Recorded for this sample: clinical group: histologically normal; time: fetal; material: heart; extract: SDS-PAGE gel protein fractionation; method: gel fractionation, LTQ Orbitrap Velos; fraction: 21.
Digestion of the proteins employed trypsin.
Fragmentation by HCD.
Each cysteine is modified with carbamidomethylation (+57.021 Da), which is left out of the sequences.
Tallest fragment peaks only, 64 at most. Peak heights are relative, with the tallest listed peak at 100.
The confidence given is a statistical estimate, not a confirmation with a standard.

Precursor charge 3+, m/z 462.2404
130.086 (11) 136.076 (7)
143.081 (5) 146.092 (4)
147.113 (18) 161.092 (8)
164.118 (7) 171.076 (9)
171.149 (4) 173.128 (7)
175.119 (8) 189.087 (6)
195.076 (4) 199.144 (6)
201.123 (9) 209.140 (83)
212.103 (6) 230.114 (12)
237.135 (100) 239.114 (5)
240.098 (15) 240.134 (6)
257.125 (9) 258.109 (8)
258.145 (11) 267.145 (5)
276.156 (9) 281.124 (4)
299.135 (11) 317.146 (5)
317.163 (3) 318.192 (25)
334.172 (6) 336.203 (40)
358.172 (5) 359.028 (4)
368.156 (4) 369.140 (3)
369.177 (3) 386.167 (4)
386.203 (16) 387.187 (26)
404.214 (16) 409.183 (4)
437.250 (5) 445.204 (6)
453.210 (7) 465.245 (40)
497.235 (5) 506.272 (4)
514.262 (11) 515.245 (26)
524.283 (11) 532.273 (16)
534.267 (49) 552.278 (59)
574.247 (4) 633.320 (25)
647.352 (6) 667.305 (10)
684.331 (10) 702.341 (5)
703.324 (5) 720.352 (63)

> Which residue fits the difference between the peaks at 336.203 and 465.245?
The two peaks differ by 129.042; this matches glutamine (Q) with deamidation, residue mass 129.043.

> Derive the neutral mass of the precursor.
(m/z − 1.00728) × 3 = 1383.699 Da.

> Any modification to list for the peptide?
Yes, the peptide bears deamidation on Q4.

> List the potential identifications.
{"HVVQ(+0.98)SISTQQEK": "99%"}

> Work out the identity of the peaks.
130.086 (y(1)-NH3), 147.113 (y(1)), 161.092 (internal ST-CO), 171.076 (internal ST-H2O), 171.149 (internal VV-CO), 173.128 (internal SI-CO), 189.087 (internal ST), 199.144 (internal VV), 201.123 (internal SI), 209.140 (a(2)), 212.103 (internal TQ-H2O), 230.114 (internal TQ), 237.135 (b(2)), 240.098 (internal QE-H2O), 257.125 (internal QQ), 258.109 (internal QE), 258.145 (y(2)-H2O), 276.156 (y(2)), 299.135 (internal STQ-H2O), 317.146 (internal STQ), 317.163 (y(5)(2+)), 318.192 (b(3)-H2O), 336.203 (b(3)), 358.172 (internal TQQ), 368.156 (internal QQE-H2O), 386.167 (internal QQE), 386.203 (y(3)-H2O), 387.187 (y(3)-NH3), 404.214 (y(3)), 437.250 (a(4)), 445.204 (internal STQQ), 465.245 (b(4)), 514.262 (y(4)-H2O), 515.245 (y(4)-NH3), 524.283 (a(5)), 532.273 (y(4)), 534.267 (b(5)-H2O), 552.278 (b(5)), 633.320 (y(5)), 647.352 (b(6)-H2O), 702.341 (y(6)-H2O), 703.324 (y(6)-NH3), 720.352 (y(6))

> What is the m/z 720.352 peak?
The signal at m/z 720.352 corresponds to y(6), namely the last 6 residues (STQQEK), charge 1+.

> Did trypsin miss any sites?
None present.